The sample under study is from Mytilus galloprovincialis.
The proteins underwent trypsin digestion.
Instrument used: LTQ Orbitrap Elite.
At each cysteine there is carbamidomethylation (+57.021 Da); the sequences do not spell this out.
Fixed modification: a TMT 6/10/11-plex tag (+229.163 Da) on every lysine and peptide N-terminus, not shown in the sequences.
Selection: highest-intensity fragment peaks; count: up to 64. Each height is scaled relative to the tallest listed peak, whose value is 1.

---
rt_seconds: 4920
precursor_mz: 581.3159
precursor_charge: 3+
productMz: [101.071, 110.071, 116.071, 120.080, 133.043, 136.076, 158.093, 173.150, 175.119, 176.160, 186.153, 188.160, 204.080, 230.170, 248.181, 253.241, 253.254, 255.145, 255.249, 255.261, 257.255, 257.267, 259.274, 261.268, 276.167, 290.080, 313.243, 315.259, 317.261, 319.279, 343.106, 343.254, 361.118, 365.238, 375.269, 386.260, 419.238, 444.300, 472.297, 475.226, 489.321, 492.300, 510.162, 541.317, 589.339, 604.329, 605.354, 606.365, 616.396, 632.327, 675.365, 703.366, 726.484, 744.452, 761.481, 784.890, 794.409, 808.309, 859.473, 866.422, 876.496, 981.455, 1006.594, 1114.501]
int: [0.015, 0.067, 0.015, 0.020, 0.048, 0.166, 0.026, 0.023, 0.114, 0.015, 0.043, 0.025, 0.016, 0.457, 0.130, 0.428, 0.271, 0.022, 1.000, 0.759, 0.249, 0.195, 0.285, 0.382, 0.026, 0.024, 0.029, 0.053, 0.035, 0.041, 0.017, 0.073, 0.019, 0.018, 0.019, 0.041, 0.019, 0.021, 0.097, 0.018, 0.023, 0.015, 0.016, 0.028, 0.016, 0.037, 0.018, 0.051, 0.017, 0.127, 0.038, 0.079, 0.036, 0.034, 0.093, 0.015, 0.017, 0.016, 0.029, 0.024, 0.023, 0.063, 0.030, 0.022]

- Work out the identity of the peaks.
  y1 = 175.119; y2 = 276.167; y4 = 761.481; b1 = 343.254; b2 = 472.297; b3 = 632.327; b4 = 703.366; b5 = 866.422; b6 = 981.455; y1-17 = 158.093; y3-17 = 616.396; y4-17 = 744.452; a1 = 315.259; a2 = 444.300; a3 = 604.329; a4 = 675.365; Q immonium = 101.071; C(cam) immonium = 133.043; Y immonium = 136.076; whole tag = 230.170

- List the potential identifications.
  1) IECAYDQKTR, probability 90%

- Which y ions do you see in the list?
  y1, y2 and y4.